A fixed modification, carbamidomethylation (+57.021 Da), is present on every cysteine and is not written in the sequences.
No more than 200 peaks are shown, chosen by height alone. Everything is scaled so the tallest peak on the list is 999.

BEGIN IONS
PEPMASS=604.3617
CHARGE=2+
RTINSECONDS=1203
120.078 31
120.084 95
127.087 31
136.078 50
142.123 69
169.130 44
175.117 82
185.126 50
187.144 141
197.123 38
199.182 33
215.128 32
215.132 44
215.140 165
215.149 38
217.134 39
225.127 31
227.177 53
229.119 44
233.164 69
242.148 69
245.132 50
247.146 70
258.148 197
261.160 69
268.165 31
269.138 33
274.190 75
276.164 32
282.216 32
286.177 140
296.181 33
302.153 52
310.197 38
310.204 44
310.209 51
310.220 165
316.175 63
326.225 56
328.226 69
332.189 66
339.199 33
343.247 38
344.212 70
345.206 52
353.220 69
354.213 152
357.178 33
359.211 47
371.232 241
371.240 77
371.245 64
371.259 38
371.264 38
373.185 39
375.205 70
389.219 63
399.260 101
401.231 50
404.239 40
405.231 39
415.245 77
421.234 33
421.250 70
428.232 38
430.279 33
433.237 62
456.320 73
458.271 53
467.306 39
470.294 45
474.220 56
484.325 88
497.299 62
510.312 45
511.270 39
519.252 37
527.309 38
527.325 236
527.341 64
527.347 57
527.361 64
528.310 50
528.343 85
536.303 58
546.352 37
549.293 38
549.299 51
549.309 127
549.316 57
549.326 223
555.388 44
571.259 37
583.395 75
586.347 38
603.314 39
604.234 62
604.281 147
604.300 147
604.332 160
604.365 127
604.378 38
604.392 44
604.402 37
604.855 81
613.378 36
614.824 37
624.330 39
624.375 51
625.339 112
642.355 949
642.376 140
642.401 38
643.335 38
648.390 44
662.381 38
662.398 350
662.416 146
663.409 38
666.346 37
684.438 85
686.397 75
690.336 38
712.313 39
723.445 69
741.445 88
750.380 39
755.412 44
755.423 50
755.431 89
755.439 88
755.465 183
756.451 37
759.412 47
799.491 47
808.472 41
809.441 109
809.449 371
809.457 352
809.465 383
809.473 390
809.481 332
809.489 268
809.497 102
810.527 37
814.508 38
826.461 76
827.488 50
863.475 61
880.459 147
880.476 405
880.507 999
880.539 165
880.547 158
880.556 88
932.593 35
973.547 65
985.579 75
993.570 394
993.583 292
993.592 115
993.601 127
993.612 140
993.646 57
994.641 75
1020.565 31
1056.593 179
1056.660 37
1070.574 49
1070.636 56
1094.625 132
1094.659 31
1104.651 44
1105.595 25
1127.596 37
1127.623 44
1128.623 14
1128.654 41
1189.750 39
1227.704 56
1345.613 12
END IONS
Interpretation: LTIAFLQFVR
Estimated confidence: near certain
PTMs: none; Elemental formula: C59H94N14O13; Share of listed intensity explained: 21%; Cleavages seen: 9 of 9; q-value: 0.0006; Species: Strongyloides stercoralis; Precursor neutral mass: 1206.709 Da; Residues whose order the peaks leave open: none
Assigned peaks:
880.51  y7
809.47  y6
662.40  y5
215.14  b2
187.14  a2
286.18  int TIA
1094.63  y9
604.37  precursor^2+
993.59  y8
399.26  b4
120.08  immonium F
175.12  y1
274.19  y2
375.21  int QFV
421.25  y3
328.23  b3
389.22  int FLQ
497.30  y8^2+
863.48  y7-17
549.32  y4
310.21  b3-18
528.31  b5-18
405.23  y6^2+
371.26  a4
268.17  int TIA-18

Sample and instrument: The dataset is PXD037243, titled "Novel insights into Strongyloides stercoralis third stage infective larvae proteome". This one is from Strongyloides stercoralis. Proteins were cut into peptides with trypsin. The experiment used TripleTOF 5600 as its mass spectrometer.